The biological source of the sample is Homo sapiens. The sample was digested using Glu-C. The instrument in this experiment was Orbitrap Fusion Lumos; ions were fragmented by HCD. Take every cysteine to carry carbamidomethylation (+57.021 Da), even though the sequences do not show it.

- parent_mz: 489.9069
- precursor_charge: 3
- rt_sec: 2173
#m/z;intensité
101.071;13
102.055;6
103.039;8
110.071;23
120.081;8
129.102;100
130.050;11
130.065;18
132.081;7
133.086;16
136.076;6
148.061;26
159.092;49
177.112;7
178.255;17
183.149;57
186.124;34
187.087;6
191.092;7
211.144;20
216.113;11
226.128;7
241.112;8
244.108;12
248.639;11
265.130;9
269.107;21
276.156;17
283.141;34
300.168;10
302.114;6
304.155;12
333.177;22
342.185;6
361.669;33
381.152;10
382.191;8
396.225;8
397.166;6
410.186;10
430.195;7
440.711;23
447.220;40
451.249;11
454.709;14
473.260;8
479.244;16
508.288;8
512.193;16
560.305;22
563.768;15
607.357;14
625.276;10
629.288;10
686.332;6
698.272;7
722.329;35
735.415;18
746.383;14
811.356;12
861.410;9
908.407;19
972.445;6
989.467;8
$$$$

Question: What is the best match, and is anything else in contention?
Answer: PIMHQDWLNGKE
Est. probability: 99%

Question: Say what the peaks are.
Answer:
* 148.061 = y(1)
* 276.156 = y(2)
* 333.177 = y(3)
* 447.220 = y(4)
* 560.305 = y(5)
* 746.383 = y(6)
* 861.410 = y(7)
* 989.467 = y(8)
* 563.768 = y(9)++
* 629.288 = y(10)++
* 211.144 = b(2)
* 342.185 = b(3)
* 479.244 = b(4)
* 304.155 = b(5)++
* 722.329 = b(6)
* 361.669 = b(6)++
* 908.407 = b(7)
* 454.709 = b(7)++
* 130.050 = y(1)-H2O
* 430.195 = y(4)-NH3
* 972.445 = y(8)-NH3
* 183.149 = a(2)
* 451.249 = a(4)
* 186.124 = internal GK
* 241.112 = internal MH-CO
* 269.107 = internal MH
* 300.168 = internal NGK
* 302.114 = internal DW
* 381.152 = internal HQD
* 382.191 = internal IMH
* 397.166 = internal MHQ
* 512.193 = internal MHQD
* 101.071 = imm. Q
* 102.055 = imm. E
* 110.071 = imm. H
* 159.092 = imm. W

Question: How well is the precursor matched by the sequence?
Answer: The mass error is +0.8 ppm, as the calculated m/z is 489.9065.